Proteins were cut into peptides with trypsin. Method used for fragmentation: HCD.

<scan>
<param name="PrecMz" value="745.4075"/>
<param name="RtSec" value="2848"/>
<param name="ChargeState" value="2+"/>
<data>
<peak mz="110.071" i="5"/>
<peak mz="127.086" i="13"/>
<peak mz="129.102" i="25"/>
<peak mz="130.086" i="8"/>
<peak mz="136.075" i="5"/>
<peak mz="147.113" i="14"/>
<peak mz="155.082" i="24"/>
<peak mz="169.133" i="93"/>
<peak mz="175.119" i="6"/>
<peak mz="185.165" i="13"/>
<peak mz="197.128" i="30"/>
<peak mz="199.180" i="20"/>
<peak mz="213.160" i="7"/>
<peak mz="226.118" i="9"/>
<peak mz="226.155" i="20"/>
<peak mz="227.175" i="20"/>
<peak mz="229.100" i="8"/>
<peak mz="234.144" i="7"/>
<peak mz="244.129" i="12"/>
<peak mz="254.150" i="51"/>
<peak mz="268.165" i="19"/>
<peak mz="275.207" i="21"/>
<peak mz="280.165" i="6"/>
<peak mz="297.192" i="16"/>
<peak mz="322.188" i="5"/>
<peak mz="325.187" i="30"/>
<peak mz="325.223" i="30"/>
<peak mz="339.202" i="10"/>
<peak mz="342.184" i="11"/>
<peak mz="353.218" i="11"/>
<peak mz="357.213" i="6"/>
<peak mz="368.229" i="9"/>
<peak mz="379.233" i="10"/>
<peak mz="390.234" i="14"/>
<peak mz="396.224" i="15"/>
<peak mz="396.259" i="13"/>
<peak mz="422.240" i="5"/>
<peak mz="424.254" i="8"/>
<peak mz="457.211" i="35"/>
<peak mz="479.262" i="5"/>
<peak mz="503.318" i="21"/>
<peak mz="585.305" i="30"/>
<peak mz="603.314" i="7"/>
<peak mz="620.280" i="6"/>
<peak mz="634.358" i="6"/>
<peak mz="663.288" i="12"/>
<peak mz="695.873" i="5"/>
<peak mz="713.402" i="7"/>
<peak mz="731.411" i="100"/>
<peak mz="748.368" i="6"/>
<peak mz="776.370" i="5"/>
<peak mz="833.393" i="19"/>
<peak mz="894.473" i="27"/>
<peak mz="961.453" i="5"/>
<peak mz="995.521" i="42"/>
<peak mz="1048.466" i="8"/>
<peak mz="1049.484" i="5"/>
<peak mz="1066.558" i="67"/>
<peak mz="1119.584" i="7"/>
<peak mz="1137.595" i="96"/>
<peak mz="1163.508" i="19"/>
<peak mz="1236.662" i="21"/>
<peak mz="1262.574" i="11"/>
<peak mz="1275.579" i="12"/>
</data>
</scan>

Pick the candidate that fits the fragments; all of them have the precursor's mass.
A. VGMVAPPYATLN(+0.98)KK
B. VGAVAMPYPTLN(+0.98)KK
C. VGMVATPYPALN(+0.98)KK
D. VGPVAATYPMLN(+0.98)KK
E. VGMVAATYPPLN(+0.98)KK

D, VGPVAATYPMLN(+0.98)KK. Matches (b and y ions) = 5 for A, 5 for B, 5 for C, 15 for D and 5 for E.

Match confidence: 0.99
What each peak is: int(GP-28) (127.086), a2 (129.102), y1-17 (130.086), immonium Y (136.075), y1 (147.113), int(GP) (155.082), int(PV-28) (169.133), int(PV) (197.128), a3 (226.155), int(PM) (229.100), int(N(+0.98)K) (244.129), b3 (254.150), int(PVA) (268.165), y2 (275.207), int(GPVA) (325.187), a4 (325.223), int(PVAA) (339.202), int(PML) (342.184), b4 (353.218), int(LN(+0.98)K) (357.213), y3 (390.234), a5 (396.259), b5 (424.254), int(PMLN(+0.98)) (457.211), y4 (503.318), int(PMLN(+0.98)K) (585.305), int(PVAATY) (603.314), y5 (634.358), y13^2 (695.873), y6 (731.411), y7 (894.473), y8 (995.521), y9 (1066.558), y10-18 (1119.584), y10 (1137.595), y11 (1236.662)